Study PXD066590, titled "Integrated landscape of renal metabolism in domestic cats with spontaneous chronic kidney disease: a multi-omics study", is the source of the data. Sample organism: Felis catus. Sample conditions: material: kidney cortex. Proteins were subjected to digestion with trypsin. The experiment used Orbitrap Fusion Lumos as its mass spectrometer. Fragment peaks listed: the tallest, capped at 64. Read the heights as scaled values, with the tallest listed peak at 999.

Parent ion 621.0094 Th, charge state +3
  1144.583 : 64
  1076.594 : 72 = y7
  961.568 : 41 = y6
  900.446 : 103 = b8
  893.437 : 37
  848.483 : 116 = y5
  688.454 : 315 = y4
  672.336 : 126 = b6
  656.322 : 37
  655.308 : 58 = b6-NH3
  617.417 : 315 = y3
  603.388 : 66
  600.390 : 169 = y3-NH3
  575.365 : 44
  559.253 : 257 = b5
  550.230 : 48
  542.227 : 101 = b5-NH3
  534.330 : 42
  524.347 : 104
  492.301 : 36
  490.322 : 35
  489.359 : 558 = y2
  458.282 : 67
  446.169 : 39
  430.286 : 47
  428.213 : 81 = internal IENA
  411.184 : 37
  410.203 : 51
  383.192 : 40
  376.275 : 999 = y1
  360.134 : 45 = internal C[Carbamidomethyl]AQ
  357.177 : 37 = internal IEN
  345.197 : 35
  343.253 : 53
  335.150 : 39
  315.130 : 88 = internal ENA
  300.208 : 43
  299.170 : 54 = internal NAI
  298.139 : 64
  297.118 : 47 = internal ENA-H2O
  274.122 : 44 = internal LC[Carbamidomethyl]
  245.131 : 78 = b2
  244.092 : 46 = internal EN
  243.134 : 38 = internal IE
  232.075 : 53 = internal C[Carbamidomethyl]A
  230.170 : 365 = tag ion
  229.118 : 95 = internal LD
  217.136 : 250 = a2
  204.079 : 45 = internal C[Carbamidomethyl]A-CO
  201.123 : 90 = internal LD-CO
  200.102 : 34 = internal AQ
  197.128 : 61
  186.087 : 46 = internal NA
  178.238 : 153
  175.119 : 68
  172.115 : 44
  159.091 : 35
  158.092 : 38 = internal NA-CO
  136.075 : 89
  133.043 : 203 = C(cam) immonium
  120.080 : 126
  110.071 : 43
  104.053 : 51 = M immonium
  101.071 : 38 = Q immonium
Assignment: MIENAILDLC[Carbamidomethyl]AQLK[TMT6plex]
Confidence in the match: almost certain
Calculated mass: 1860.0052 Da | Precursor error: +0.6 ppm | Backbone bonds with an ion: 10 of 13 | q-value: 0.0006 | Source protein: Acyl-coenzyme A oxidase (ACOX3, A0ABI7Z2U2) | Position in protein: 621-634 | Organism: Felis catus | Stretches of unproven order: M1-I2, E3-A5